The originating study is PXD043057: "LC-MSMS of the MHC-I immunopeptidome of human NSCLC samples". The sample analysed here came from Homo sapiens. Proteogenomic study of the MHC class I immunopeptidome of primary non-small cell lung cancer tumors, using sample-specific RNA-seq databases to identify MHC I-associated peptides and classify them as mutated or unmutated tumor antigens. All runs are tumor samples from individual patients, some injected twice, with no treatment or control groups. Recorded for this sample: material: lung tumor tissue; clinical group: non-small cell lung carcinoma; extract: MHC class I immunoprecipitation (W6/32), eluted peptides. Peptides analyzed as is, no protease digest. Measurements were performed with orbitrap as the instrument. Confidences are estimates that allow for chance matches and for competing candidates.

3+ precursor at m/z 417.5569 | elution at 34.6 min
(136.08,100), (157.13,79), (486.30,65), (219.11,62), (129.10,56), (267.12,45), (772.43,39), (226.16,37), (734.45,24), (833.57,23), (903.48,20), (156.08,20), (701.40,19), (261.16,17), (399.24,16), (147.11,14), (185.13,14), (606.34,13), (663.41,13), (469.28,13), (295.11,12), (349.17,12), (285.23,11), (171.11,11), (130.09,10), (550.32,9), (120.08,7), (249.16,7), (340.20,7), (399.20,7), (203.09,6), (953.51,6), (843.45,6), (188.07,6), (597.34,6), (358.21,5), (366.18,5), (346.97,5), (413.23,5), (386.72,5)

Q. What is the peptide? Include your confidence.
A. ALYMASQPKNK
Reliability: 99%
Alternatives: none close

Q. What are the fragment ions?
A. y1-H2O = 129.10, y1-NH3 = 130.09, imm Y = 136.08, y1 = 147.11, a2 = 157.13, b2 = 185.13, int(MA) = 203.09, int(PK) = 226.16, y2 = 261.16, int(YM-CO) = 267.12, int(YM) = 295.11, int(PKN) = 340.20, y7(2+) = 386.72, y4-NH3 = 469.28, y4 = 486.30, y5-NH3 = 597.34, y6 = 701.40, y7 = 772.43, y8 = 903.48

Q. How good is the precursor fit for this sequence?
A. Using the theoretical m/z of 417.5569, one obtains an error of 0.0 ppm.

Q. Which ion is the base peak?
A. At m/z 136.08: imm Y, corresponding to the immonium ion of tyrosine.